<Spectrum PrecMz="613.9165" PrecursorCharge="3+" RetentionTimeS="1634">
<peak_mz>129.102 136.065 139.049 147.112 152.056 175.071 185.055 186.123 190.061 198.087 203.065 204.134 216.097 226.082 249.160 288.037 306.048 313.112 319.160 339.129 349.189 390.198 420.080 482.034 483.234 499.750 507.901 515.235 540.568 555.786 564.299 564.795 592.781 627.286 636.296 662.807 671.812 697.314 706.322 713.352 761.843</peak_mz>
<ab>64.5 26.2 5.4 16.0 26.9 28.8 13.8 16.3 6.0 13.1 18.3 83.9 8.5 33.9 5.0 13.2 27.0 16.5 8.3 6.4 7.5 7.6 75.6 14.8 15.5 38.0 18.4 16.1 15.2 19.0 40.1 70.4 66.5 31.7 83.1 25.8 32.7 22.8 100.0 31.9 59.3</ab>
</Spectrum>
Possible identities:
  DSQS[+79.9663]ASGEERPPEADGK | 0.70
  DSQSAS[+79.9663]GEERPPEADGK | 0.25
Localization is not certain.
Protein: Protein PRRC2A (PRRC2A, P48634)
Species: Homo sapiens
Peaks accounted for for the first candidate: 129.102 = y1-H2O+, 147.112 = y1+, 175.071 = a2+, 185.055 = b2-H2O+, 186.123 = y2-H2O+, 198.087 = int(SQ-H2O), 203.065 = b2+, 204.134 = y2+, 216.097 = int(SQ), 313.112 = b3-H2O+, 319.160 = y3+, 390.198 = y4+, 499.750 = y9++, 592.781 = y11++, 627.286 = y12-H2O++, 636.296 = y12++, 662.807 = y13-H2O++, 671.812 = y13++, 706.322 = y14-H3PO4++, 713.352 = y7+

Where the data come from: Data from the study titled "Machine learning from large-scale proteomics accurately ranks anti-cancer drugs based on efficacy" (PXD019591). Sample species: Homo sapiens. Sample details: material: cancer cell line. The peptides come from proteins digested with trypsin. Instrument | Q Exactive Plus.